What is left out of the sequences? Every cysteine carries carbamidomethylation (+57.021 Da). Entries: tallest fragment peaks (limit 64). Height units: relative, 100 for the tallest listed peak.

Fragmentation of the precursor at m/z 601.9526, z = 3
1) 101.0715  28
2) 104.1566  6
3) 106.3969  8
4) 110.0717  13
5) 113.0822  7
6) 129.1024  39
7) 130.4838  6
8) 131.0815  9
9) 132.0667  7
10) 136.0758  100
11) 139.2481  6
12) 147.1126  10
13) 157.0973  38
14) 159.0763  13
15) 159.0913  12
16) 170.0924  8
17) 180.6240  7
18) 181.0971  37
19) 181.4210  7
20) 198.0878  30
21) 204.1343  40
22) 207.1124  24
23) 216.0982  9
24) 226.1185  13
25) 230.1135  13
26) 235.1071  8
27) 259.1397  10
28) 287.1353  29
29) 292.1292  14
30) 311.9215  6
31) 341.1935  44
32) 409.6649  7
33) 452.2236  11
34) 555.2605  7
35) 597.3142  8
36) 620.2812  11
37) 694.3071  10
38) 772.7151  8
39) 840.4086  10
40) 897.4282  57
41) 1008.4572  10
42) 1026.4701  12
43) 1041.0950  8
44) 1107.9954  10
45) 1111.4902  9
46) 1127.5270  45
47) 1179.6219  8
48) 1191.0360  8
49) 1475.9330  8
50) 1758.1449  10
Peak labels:
147.1126	y1 +K
204.1343	y2 +G
341.1935	y3 +H
597.3142	y5 +QQ
840.4086	y7 +GW
897.4282	y8 +G
1026.4701	y9 +E
1127.5270	y10 +T
157.0973	b2 +VG
452.2236	y4-NH3
1008.4572	y9-H2O
555.2605	y10-H2O++
226.1185	b3-H2O
129.1024	a2
131.0815	internal SA-CO
159.0763	internal SA
198.0878	internal GSA-H2O
207.1124	internal AY-CO
216.0982	internal GSA
230.1135	internal QT
235.1071	internal AY
287.1353	internal GSAA
292.1292	internal YQ
101.0715	immonium Q
110.0717	immonium H
136.0758	immonium Y
159.0913	immonium W
Leading candidate: VGSAAYQTEGGWQQHGK
ID confidence: 99%
Lower-ranked matches: -
PTMs: none
Elemental formula: C78H114N24O26
Backbone bonds with an ion: 9 of 16
Order not shown by the fragments: V1-G2, S3-Q7, G11-W12

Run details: Sample species: Homo sapiens. Conditions of this sample: method: PRM, Q Exactive, gel band 75-150 kDa; material: recombinant human full-length alpha-Klotho protein (control). The method of fragmentation was HCD.